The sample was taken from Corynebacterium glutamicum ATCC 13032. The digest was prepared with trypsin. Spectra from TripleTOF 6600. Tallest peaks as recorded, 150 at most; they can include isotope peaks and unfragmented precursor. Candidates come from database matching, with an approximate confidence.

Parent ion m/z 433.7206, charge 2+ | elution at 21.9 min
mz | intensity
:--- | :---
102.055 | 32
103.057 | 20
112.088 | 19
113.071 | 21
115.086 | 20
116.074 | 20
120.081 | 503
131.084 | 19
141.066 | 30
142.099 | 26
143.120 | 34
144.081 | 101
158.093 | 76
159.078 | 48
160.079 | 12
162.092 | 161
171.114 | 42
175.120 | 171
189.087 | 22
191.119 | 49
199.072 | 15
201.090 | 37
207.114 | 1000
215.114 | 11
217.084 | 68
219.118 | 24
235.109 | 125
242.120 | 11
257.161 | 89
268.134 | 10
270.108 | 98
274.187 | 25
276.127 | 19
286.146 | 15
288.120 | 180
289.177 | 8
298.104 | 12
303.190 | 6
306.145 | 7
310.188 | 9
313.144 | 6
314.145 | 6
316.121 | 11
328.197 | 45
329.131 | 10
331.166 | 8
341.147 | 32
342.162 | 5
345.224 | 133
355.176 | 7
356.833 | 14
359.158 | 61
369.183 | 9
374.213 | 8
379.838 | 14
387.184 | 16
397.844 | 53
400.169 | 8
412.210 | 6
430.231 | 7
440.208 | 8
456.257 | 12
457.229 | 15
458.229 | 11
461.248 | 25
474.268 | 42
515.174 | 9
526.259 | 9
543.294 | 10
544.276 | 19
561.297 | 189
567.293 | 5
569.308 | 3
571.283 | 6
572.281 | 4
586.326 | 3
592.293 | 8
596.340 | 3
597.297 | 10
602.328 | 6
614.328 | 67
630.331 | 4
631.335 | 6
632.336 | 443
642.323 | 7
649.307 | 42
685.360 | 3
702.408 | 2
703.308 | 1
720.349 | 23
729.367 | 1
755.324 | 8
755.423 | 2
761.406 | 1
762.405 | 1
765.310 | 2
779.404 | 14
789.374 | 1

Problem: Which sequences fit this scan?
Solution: SFASEAVR
Probability correct: 0.99

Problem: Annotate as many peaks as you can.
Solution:
175.120  y1
274.187  y2
345.224  y3
474.268  y4
561.297  y5
632.336  y6
779.404  y7
235.109  b2
306.145  b3
158.093  y1-NH3
257.161  y2-NH3
328.197  y3-NH3
456.257  y4-H2O
543.294  y5-H2O
544.276  y5-NH3
614.328  y6-H2O
207.114  a2
141.066  internal-AS-H2O
159.078  internal-AS
171.114  internal-AV
189.087  internal-SE-CO
199.072  internal-SE-H2O
217.084  internal-SE
270.108  internal-ASE-H2O
288.120  internal-ASE
359.158  internal-ASEA
102.055  imm E
112.088  imm R-NH3
120.081  imm F

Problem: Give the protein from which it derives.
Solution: Pyruvate carboxylase (Cgl0689, H7C7K2), residues 53 to 60.